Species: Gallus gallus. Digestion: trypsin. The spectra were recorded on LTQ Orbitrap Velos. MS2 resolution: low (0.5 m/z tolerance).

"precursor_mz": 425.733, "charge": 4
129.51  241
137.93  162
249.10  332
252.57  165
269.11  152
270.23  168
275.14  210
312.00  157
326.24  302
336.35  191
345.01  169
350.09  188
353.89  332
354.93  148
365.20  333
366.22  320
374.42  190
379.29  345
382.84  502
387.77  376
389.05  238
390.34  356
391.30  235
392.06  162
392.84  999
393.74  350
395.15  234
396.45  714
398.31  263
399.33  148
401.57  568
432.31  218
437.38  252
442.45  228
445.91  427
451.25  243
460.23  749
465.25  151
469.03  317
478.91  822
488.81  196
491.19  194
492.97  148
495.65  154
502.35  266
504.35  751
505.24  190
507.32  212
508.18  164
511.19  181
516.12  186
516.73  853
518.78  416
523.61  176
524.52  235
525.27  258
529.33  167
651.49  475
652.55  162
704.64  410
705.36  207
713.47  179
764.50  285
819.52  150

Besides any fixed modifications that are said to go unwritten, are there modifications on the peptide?
None.

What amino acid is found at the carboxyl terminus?
That is lysine (K).

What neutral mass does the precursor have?
Result 1698.903 Da; calc: (m/z − 1.00728) × 4.

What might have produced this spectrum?
EHGKGTNLVLFNDKK - 0.99

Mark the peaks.
- 275.14: y2
- 326.24: y5^2 or y8^3
- 382.84: y6^2
- 390.34: y3
- 432.31: y7^2
- 469.03: b9^2
- 478.91: y13^3
- 488.81: y8^2
- 504.35: y4
- 505.24: y4 isotope
- 525.27: b10^2
- 651.49: y5
- 652.55: y5 isotope
- 713.47: b13^2
- 764.50: y6